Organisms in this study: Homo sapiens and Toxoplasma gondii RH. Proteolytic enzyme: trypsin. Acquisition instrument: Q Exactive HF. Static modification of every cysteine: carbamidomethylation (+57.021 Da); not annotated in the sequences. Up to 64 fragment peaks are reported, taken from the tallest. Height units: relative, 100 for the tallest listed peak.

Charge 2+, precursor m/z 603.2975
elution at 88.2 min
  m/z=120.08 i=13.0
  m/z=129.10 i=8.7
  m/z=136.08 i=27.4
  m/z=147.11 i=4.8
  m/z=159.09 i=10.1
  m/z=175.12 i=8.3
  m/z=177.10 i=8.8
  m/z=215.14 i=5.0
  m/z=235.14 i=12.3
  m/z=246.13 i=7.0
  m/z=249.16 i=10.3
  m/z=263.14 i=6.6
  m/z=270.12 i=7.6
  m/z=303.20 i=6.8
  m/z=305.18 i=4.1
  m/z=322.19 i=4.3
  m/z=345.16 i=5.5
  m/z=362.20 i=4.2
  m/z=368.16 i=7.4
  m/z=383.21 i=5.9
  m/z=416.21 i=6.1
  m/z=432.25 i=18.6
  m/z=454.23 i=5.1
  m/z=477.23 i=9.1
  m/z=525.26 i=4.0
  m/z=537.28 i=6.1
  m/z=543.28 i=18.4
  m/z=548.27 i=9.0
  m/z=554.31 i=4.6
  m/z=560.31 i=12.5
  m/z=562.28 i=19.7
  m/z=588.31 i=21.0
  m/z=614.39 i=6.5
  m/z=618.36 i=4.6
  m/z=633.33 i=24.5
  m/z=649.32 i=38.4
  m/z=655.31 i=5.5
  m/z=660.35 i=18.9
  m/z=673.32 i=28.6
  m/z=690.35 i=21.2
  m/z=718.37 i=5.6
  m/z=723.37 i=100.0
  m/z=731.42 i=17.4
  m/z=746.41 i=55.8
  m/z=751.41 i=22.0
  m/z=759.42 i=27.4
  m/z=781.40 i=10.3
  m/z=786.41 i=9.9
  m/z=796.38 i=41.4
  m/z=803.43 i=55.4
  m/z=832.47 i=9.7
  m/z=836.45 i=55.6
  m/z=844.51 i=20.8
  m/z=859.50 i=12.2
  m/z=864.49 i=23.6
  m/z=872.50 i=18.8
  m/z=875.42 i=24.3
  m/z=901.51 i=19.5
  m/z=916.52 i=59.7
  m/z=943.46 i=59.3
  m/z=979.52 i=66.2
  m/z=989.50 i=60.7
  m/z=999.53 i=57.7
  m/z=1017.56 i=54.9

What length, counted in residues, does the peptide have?
10 residues in total.

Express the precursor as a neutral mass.
Neutral mass: 1204.580 Da; formula: (m/z − 1.00728) × 2.

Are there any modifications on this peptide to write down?
No, there is none to report.

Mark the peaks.
147.11 is y1 | 362.20 is y3 | 477.23 is y4 | 548.27 is y5 | 649.32 is y6 | 796.38 is y7 | 943.46 is y8 | 263.14 is b2 | 129.10 is y1-H2O | 235.14 is a2 | 120.08 is immonium F | 136.08 is immonium Y

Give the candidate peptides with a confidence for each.
1. VYFFTADSQK [firm]
Further peaks fit a co-eluting peptide: GFYIYQEGVK [z=2] - 303.20 is y3 | 368.16 is b3 | 432.25 is y4 | 560.31 is y5 | 723.37 is y6 | 836.45 is y7 | 999.53 is y8